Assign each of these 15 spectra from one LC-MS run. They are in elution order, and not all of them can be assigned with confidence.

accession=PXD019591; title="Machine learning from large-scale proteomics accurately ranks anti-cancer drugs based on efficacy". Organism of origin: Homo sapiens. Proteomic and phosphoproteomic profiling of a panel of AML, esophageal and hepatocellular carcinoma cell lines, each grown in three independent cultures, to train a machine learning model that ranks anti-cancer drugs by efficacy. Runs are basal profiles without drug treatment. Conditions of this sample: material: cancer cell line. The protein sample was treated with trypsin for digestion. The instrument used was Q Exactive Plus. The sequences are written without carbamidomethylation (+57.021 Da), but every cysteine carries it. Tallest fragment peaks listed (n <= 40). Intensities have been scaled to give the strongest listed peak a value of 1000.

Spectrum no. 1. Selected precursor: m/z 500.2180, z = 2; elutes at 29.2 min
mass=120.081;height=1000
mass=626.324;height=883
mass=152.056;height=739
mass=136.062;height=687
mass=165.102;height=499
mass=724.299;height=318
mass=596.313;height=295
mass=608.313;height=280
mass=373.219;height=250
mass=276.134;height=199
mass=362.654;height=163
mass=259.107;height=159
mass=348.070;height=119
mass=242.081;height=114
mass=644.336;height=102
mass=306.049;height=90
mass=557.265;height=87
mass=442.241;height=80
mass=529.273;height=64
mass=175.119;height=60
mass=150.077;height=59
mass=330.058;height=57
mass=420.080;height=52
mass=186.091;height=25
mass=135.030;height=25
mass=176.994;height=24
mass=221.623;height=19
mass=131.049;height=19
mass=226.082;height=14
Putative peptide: FQPSS[Phospho]PTR (0.98)
Elemental formula: C40H63N12O16P
Calculated monoisotopic mass: 998.4223 Da
Neutral mass: 998.421 Da
Order not fixed by the main ion series: F1-Q2, P3-S5, P6-T7
Fragment assignments:
mz,ion
120.081,imm F
626.324,y6-H3PO4
724.299,y6
373.219,y3
276.134,b2
362.654,y6(2+)
259.107,b2-NH3
442.241,y4-H3PO4
529.273,y5-H3PO4
175.119,y1
221.623,y4-H3PO4(2+)

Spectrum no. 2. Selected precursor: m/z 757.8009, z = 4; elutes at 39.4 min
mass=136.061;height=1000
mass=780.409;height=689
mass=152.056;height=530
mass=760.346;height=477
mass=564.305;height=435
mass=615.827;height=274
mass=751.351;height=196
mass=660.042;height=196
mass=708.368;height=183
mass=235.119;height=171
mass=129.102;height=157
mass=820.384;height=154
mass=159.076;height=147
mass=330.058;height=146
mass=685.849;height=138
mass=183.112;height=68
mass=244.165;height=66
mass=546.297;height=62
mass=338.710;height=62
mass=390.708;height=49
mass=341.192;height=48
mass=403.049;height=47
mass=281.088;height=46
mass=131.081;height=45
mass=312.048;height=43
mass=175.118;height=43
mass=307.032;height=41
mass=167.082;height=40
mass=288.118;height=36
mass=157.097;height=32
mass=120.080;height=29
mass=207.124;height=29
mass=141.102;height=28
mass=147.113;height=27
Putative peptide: LS[Phospho]PERSSDS[Phospho]ES[Phospho]NENEPHLPHGVSQR (0.15) / LS[Phospho]PERSS[Phospho]DSES[Phospho]NENEPHLPHGVSQR (0.15) / LS[Phospho]PERS[Phospho]SDSES[Phospho]NENEPHLPHGVSQR (0.15) / LS[Phospho]PERSS[Phospho]DS[Phospho]ESNENEPHLPHGVSQR (0.15) / anything else (0.40)
Neutral mass: 3027.174 Da
Fragment assignments under the best match:
mz,ion
780.409,y7
564.305,y10(2+)
685.849,y12(2+)
183.112,b2-H3PO4
546.297,y5
390.708,y7(2+)
281.088,b2
175.118,y1

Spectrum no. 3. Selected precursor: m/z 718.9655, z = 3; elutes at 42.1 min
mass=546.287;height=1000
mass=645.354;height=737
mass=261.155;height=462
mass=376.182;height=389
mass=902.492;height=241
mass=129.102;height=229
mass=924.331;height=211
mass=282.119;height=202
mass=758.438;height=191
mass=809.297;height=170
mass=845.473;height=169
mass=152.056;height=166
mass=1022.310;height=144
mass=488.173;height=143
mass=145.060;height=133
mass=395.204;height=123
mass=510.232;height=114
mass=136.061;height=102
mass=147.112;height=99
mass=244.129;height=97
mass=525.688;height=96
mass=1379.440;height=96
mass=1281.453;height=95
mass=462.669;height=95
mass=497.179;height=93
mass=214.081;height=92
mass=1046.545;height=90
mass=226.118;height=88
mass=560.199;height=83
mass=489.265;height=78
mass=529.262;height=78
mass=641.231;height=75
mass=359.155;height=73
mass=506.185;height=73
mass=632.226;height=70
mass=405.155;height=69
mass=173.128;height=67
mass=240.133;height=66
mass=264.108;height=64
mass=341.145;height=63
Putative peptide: SGHLDS[Phospho]DDDSGSGSLVGIDNK (0.99)
Elemental formula: C82H132N25O41P
Calculated monoisotopic mass: 2153.8750 Da
Neutral mass: 2153.875 Da
Order not fixed by the main ion series: S1-G2, S6-D9, G11-S12
Fragment assignments:
mz,ion
546.287,y5
645.354,y6
261.155,y2
376.182,y3
902.492,y9
129.102,y1-H2O
924.331,b9-H3PO4
282.119,b3
758.438,y7
809.297,b8-H3PO4
845.473,y8
1022.310,b9
145.060,b2
395.204,b4
510.232,b5
147.112,y1
244.129,y2-NH3
1379.440,b14-H2O
462.669,b9-H3PO4(2+)
1046.545,y11
489.265,y4
529.262,y5-NH3
359.155,y3-NH3
506.185,b10-H3PO4(2+)
405.155,b8-H3PO4(2+)
264.108,b3-H2O

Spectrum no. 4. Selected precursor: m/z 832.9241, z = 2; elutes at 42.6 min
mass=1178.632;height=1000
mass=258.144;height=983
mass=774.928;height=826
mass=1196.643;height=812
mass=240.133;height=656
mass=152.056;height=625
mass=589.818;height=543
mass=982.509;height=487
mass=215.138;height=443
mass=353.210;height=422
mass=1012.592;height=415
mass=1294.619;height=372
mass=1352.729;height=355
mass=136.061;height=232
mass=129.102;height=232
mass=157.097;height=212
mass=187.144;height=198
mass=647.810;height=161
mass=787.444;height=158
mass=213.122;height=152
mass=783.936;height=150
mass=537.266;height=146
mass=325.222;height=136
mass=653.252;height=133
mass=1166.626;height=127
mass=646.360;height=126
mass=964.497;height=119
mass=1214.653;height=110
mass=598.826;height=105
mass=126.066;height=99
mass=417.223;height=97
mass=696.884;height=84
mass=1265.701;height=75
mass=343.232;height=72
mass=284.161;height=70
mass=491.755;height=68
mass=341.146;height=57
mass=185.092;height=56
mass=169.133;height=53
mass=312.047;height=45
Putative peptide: GVTIPYRPKPSSS[Phospho]PV (0.75) / GVTIPYRPKPSS[Phospho]SPV (0.20) / GVTIPYRPKPS[Phospho]SSPV (0.05)
Neutral mass: 1663.834 Da
Fragment assignments under the best match:
mz,ion
258.144,b3
1196.643,y11-H3PO4
240.133,b3-H2O
215.138,y2
1012.592,b9
1294.619,y11
1352.729,b13-H3PO4
129.102,a2
157.097,b2
647.810,y11(2+)
787.444,b7
783.936,parent-H3PO4(2+)
653.252,y6
598.826,y11-H3PO4(2+)
417.223,internal PYR
1265.701,b12-H2O
284.161,y3-H3PO4
185.092,internal PS

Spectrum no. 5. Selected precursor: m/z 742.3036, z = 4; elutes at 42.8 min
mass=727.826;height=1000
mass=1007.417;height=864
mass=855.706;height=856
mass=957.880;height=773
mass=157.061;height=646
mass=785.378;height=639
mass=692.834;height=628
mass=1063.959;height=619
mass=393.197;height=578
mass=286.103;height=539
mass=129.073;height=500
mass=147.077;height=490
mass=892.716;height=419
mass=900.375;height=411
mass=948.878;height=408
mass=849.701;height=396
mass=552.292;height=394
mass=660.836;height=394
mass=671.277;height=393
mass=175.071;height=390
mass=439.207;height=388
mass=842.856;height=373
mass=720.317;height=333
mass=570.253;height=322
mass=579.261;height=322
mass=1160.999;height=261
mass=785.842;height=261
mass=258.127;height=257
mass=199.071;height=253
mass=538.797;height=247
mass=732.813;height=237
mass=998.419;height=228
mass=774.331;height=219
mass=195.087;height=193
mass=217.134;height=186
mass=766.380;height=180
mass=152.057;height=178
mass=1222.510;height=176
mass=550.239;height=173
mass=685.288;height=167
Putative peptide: SSEPFGHLVDDDDIS[Phospho]DQEDHRSEEK (0.90)
Elemental formula: C118H177N34O54P
Calculated monoisotopic mass: 2965.1887 Da
Neutral mass: 2965.185 Da
Order not fixed by the main ion series: E3-D16, Q17-D19, H20-K25
Fragment assignments:
mz,ion
727.826,y12-H3PO4(2+)
1007.417,y17-H3PO4(2+)
957.880,y16-H3PO4(2+)
157.061,b2-H2O
785.378,y6
1063.959,y18-H3PO4(2+)
393.197,y6(2+)
286.103,b3-H2O
147.077,a2
900.375,y15-H3PO4(2+)
552.292,internal PFGHL
671.277,y11-H3PO4(2+)
175.071,b2
439.207,internal PFGH
842.856,y14-H3PO4(2+)
570.253,y9-H2O(2+)
579.261,y9(2+)
1160.999,y20-H3PO4(2+)
195.087,internal GH

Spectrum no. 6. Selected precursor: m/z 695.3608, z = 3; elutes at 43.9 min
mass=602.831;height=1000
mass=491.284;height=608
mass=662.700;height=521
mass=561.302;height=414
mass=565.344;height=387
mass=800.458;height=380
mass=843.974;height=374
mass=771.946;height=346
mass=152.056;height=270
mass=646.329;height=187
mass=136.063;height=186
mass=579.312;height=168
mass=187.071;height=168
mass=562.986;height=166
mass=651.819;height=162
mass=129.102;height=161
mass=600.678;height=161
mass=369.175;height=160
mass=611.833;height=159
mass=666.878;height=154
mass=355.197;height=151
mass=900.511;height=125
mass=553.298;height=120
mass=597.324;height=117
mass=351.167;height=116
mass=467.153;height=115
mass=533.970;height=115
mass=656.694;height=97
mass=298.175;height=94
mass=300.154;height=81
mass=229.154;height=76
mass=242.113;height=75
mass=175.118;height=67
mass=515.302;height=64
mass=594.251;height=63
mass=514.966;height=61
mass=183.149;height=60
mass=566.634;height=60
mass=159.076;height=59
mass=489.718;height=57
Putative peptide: GELSGPLKPGS[Phospho]PYRPPVPR (0.95)
Elemental formula: C91H147N26O28P
Calculated monoisotopic mass: 2083.0616 Da
Neutral mass: 2083.061 Da
Order not fixed by the main ion series: G1-E2, S4-K8, P9-S11, P12-R14, P15-P18
Fragment assignments:
mz,ion
602.831,y11-H3PO4(2+)
491.284,y8(2+)
662.700,parent-H3PO4(3+)
565.344,y5
800.458,y15-H3PO4(2+)
843.974,y16-H3PO4(2+)
771.946,y14-H3PO4(2+)
187.071,b2
651.819,y11(2+)
369.175,b4-H2O
666.878,y12-H3PO4(2+)
355.197,internal LSGP
900.511,y17-H3PO4(2+)
300.154,b3
242.113,internal SGP
175.118,y1
159.076,a2

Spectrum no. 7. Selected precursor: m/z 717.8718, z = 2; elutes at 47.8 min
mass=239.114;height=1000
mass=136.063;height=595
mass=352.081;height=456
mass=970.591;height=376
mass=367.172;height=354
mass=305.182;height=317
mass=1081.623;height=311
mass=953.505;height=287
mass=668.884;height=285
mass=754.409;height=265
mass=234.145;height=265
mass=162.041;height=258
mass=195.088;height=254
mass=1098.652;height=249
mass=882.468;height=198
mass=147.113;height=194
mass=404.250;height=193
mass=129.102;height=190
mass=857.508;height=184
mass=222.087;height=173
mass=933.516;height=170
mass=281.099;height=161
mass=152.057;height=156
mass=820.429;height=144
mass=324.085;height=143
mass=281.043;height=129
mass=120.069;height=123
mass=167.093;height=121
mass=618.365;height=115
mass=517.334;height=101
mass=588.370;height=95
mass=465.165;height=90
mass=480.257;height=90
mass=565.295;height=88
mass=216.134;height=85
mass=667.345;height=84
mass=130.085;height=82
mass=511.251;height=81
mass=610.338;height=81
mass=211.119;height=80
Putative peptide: THQLS[Phospho]SLALVASK (0.70) / THQLSS[Phospho]LALVASK (0.30)
Neutral mass: 1433.729 Da
Fragment assignments under the best match:
mz,ion
239.114,b2
970.591,y10-H3PO4
367.172,b3
305.182,y3
668.884,parent-H3PO4(2+)
234.145,y2
1098.652,y11-H3PO4
147.113,y1
404.250,y4
129.102,y1-H2O
857.508,y9-H3PO4
933.516,b9-H3PO4
820.429,b8-H3PO4
517.334,y5
588.370,y6
480.257,b4
216.134,y2-H2O
667.345,y12(2+)
130.085,y1-NH3
211.119,a2

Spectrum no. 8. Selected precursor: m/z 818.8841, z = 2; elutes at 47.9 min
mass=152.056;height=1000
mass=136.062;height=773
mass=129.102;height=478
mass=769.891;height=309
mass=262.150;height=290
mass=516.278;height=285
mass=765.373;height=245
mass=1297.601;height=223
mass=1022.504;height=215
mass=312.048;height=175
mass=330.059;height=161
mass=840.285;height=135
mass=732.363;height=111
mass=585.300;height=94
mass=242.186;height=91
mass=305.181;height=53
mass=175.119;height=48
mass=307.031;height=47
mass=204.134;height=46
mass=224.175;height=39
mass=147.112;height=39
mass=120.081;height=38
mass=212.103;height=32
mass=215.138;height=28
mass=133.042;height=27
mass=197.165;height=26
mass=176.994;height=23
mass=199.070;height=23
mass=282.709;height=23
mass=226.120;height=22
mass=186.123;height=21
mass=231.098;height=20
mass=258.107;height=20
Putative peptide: KLTFDTTFS[Phospho]PNTGK (0.95)
Elemental formula: C70H110N17O26P
Calculated monoisotopic mass: 1635.7546 Da
Neutral mass: 1635.754 Da
Order not fixed by the main ion series: K1-L2, T3-S9, P10-N11
Fragment assignments:
mz,ion
129.102,y1-H2O
769.891,parent-H3PO4(2+)
516.278,y5
1297.601,y12-H3PO4
732.363,y7-H3PO4
585.300,y6-H3PO4
242.186,b2
305.181,y3
204.134,y2
224.175,b2-H2O
147.112,y1
120.081,imm F
186.123,y2-H2O

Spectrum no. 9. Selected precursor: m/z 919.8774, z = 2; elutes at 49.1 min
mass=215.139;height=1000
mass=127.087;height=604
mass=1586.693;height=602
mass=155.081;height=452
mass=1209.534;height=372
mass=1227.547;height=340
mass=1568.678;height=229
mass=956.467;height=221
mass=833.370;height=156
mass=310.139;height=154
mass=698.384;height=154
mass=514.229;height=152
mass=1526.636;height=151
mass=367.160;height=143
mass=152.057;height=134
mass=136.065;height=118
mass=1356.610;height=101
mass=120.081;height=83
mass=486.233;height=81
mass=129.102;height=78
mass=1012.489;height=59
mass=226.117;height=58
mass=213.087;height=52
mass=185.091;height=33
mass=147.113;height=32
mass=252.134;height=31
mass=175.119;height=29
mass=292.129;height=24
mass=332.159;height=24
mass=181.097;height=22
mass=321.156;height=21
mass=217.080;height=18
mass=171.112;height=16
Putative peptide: GPPDFSS[Phospho]DEEREPTPV (0.45) / GPPDFS[Phospho]SDEEREPTPV (0.45)
Neutral mass: 1837.740 Da
Fragment assignments under the best match:
mz,ion
215.139,y2
127.087,a2
1586.693,y14-H3PO4
155.081,b2
1227.547,y11-H3PO4
956.467,y8
310.139,internal PPD
698.384,y6
514.229,b5
1526.636,b14-H3PO4
367.160,b4
120.081,imm F
486.233,a5
213.087,internal PD
185.091,internal PD-CO
252.134,b3

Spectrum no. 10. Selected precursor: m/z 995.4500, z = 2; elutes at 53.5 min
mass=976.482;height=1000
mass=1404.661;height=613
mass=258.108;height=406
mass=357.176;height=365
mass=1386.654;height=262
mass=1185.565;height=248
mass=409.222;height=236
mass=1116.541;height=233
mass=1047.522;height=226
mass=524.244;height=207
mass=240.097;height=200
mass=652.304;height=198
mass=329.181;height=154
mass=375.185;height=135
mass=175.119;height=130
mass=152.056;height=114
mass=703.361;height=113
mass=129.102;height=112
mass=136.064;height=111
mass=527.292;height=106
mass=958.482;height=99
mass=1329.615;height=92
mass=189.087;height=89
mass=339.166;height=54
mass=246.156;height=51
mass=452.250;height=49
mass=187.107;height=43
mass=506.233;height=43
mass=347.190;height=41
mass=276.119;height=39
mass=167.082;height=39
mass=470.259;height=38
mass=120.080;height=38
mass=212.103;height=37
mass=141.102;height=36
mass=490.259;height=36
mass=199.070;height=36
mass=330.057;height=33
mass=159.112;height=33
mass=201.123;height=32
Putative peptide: STSVLGGSSS[Phospho]APNLQDYAR (0.85) / STSVLGGS[Phospho]SSAPNLQDYAR (0.10)
Elemental formula: C79H129N24O34P
Calculated monoisotopic mass: 1988.8841 Da
Neutral mass: 1988.885 Da
Order not fixed by the main ion series: S1-T2, L5-S10, P12-L14
Fragment assignments under the best match:
mz,ion
976.482,y8
1404.661,y14-H3PO4
258.108,b3-H2O
357.176,b4-H2O
409.222,y3
1116.541,y10-H3PO4
1047.522,y9
524.244,y4
652.304,y5
375.185,b4
175.119,y1
958.482,y8-H2O
189.087,b2
246.156,y2
187.107,internal SV
506.233,y4-H2O
347.190,a4
276.119,b3
470.259,b5-H2O
212.103,internal PN
159.112,internal SV-CO

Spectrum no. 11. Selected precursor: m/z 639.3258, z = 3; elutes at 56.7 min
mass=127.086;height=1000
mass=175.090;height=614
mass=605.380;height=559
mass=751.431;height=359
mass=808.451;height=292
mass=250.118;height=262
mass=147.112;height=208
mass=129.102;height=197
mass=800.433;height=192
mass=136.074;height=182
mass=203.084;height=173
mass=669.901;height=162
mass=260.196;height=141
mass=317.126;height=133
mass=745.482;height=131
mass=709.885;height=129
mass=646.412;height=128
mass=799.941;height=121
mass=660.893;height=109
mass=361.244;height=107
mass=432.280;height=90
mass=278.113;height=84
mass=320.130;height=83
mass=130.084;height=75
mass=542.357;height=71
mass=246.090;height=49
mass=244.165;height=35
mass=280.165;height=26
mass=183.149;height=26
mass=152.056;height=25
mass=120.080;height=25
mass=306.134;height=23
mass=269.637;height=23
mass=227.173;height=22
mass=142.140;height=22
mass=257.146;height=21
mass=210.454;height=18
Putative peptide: AMNYEGS[Phospho]PIKVTLATLK (0.99)
Elemental formula: C82H139N20O28PS
Calculated monoisotopic mass: 1914.9526 Da
Neutral mass: 1914.956 Da
Order not fixed by the main ion series: A1-M2, Y4-S7, P8-K10, T12-L13
Fragment assignments:
mz,ion
175.090,a2
605.380,y12-H3PO4(2+)
751.431,y14-H3PO4(2+)
808.451,y15-H3PO4(2+)
250.118,internal NY-CO
147.112,y1
129.102,y1-H2O
136.074,imm Y
203.084,b2
669.901,y13-H3PO4(2+)
260.196,y2
317.126,b3
745.482,y7
709.885,y13-H2O(2+)
646.412,y6
361.244,y3
432.280,y4
278.113,internal NY
130.084,y1-NH3
542.357,y10(2+)
246.090,internal MN

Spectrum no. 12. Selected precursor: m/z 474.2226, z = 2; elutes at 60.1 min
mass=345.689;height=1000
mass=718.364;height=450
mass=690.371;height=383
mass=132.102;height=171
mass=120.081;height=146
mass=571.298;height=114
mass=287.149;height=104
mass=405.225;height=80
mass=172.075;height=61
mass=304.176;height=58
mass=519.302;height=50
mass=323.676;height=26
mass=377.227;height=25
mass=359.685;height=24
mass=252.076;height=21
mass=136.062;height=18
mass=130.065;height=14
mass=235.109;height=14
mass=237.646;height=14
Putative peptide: FRTPS[Phospho]FL (0.99)
Elemental formula: C42H63N10O13P
Calculated monoisotopic mass: 946.4314 Da
Neutral mass: 946.431 Da
Order not fixed by the main ion series: F1-R2, P4-F6
Fragment assignments:
mz,ion
718.364,b6-H3PO4
132.102,y1
120.081,imm F
571.298,b5-H3PO4
287.149,b2-NH3
405.225,b3
304.176,b2
377.227,a3
359.685,b6-H3PO4(2+)

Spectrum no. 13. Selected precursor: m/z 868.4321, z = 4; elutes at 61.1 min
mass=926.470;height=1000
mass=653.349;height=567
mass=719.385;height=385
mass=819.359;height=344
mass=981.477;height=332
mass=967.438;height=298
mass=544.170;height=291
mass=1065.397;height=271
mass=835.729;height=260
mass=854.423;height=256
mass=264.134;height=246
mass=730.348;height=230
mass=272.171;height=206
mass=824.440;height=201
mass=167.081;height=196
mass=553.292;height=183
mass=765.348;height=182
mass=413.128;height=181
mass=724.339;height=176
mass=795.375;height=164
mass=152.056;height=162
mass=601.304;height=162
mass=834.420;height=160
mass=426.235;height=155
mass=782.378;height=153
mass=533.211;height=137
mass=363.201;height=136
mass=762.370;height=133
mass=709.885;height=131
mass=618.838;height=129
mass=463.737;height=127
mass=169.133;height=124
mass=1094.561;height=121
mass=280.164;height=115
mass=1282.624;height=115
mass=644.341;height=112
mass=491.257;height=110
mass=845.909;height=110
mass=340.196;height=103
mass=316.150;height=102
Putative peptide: S[Phospho]PPVQPHTPVTISLGTAPSLQNNQPVEFNHAI (0.90)
Elemental formula: C151H237N42O50P
Calculated monoisotopic mass: 3469.7031 Da
Neutral mass: 3469.699 Da
Order not fixed by the main ion series: S1-A17, P18-S19, L20-Q21, N22-Q24, P25-V26, F28-N29, H30-I32
Fragment assignments:
mz,ion
926.470,y8
854.423,y15(2+)
264.134,b3-H3PO4
730.348,y6
167.081,b2-H3PO4
724.339,internal PVEFNH
601.304,y5
426.235,internal PSLQ
363.201,b4-H3PO4
762.370,y13(2+)
618.838,b12-H3PO4(2+)
463.737,y8(2+)
1282.624,y11
491.257,b5-H3PO4
845.909,y15-NH3(2+)
340.196,y3

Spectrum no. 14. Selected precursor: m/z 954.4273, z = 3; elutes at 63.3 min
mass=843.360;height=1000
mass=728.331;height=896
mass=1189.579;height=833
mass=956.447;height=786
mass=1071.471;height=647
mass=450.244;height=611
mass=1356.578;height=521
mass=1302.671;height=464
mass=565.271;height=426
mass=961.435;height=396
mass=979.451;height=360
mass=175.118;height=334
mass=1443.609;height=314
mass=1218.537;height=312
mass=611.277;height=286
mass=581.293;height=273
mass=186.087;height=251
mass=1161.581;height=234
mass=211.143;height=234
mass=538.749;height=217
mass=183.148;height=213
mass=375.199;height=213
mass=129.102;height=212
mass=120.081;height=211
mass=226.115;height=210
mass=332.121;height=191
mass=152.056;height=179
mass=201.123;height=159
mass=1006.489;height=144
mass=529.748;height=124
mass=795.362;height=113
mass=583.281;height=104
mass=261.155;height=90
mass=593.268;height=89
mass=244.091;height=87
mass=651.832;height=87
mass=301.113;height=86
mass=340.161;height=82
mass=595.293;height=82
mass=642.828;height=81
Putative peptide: GSVTEHPSPSPLLSS[Phospho]SFDLDYDFQR (0.45) / GSVTEHPSPSPLLSSS[Phospho]FDLDYDFQR (0.35) / GSVTEHPSPSPLLS[Phospho]SSFDLDYDFQR (0.15)
Neutral mass: 2860.260 Da
Fragment assignments under the best match:
mz,ion
843.360,y6
728.331,y5
1189.579,b12
956.447,y7
1071.471,y8
450.244,y3
1302.671,b13
565.271,y4
961.435,b10-H2O
979.451,b10
175.118,y1
1218.537,y9
611.277,b6
1161.581,a12
211.143,internal PL
538.749,b11(2+)
183.148,internal PL-CO
120.081,imm F
226.115,b3-H2O
201.123,internal VT
529.748,b11-H2O(2+)
795.362,b8
583.281,a6
593.268,b6-H2O
651.832,b13(2+)
595.293,b12(2+)
642.828,b13-H2O(2+)

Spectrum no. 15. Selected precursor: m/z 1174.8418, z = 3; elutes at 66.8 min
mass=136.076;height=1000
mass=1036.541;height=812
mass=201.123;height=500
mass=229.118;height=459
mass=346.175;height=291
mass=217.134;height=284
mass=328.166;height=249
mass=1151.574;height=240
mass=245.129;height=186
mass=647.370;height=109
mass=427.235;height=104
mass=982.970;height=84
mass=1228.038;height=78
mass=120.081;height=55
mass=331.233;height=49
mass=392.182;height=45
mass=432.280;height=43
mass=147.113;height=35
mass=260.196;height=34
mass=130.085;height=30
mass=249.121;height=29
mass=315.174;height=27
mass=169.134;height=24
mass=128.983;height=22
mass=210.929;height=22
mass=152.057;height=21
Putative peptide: DLYPFT[Phospho]VNT[Phospho]SNQGSRDDLSTN[Deamidated]GGFQSQTAIK (0.85) / anything else (0.15)
Elemental formula: C143H222N40O60P2
Calculated monoisotopic mass: 3521.5025 Da
Neutral mass: 3521.504 Da
Order not fixed by the main ion series: D1-L2, P4-T20, G22-Q25, S26-Q27
Fragment assignments:
mz,ion
136.076,imm Y
1036.541,y10
201.123,a2
229.118,b2
217.134,internal PF-CO
1151.574,y11
245.129,internal PF
647.370,y6
982.970,y19-H2O(2+)
120.081,imm F
331.233,y3
392.182,b3
432.280,y4
147.113,y1
260.196,y2
130.085,y1-NH3